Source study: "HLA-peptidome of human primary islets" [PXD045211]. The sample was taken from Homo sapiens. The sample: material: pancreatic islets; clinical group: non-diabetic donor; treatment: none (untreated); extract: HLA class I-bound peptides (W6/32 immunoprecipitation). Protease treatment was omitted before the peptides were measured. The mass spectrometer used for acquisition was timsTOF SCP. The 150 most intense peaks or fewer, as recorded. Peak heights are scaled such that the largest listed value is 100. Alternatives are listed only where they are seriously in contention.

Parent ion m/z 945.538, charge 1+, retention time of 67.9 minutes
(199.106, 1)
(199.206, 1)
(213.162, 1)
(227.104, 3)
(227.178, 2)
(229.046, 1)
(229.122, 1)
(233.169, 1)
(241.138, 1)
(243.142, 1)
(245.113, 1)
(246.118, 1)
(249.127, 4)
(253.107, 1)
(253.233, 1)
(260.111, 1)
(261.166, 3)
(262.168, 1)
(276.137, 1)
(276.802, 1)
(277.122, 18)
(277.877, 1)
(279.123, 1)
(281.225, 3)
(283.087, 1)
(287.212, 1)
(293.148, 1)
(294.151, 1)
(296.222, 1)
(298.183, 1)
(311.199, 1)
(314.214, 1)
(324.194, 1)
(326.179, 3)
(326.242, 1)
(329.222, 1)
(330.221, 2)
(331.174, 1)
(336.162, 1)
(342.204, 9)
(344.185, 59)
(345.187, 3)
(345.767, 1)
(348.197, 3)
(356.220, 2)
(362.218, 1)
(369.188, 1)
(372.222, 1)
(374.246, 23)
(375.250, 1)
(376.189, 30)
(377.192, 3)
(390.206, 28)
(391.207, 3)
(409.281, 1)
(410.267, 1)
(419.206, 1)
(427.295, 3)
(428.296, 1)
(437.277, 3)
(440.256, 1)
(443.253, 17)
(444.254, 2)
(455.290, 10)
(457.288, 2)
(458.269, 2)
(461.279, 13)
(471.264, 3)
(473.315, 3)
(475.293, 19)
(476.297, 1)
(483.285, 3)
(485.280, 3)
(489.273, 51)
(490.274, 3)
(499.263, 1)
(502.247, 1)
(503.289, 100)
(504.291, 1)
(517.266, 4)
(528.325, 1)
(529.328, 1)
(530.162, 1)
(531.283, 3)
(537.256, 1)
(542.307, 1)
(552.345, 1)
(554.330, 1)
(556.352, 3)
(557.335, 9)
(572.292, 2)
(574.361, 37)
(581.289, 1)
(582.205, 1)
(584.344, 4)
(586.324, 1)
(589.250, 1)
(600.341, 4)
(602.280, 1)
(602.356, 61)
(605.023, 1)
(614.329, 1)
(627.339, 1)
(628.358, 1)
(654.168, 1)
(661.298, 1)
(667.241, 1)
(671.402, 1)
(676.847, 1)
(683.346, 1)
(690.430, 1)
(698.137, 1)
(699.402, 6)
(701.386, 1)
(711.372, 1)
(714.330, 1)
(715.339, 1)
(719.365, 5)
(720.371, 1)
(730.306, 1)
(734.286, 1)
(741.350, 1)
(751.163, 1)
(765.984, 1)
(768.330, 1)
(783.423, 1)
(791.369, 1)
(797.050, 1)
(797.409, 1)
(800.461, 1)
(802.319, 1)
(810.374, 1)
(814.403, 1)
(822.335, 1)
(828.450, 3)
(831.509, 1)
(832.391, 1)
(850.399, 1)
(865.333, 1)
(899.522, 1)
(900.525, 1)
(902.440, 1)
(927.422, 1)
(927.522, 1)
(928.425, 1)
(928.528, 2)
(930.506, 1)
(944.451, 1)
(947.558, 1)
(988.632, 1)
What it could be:
- ILFEVPEV (confidence 0.99)
Calculated monoisotopic mass: 944.5219 Da
Share of listed intensity explained: 78%
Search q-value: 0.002
Protein: C-reactive protein (CRP, P02741)
Species: Homo sapiens
Order not shown by the fragments: none
Assignments: 199.106 int PE-28, 227.104 int PE, 227.178 b2, 229.122 y2-18, 233.169 int LF-28, 249.127 int FE-28, 261.166 int LF, 262.168 int LF M+1, 277.122 int FE, 344.185 y3, 345.187 y3 M+1, 374.246 b3, 375.250 b3 M+1, 376.189 int FEV, 377.192 int FEV M+1, 390.206 int LFE, 391.207 int LFE M+1, 443.253 y4, 444.254 y4 M+1, 475.293 a4, 476.297 a4 M+1, 485.280 b4-18, 489.273 int LFEV, 490.274 int LFEV M+1, 503.289 b4, 504.291 b4 M+1, 572.292 y5, 574.361 a5, 584.344 b5-18, 602.356 b5, 699.402 b6, 719.365 y6, 720.371 y6 M+1, 800.461 a7, 828.450 b7, 927.522 parent-18, 928.528 parent-17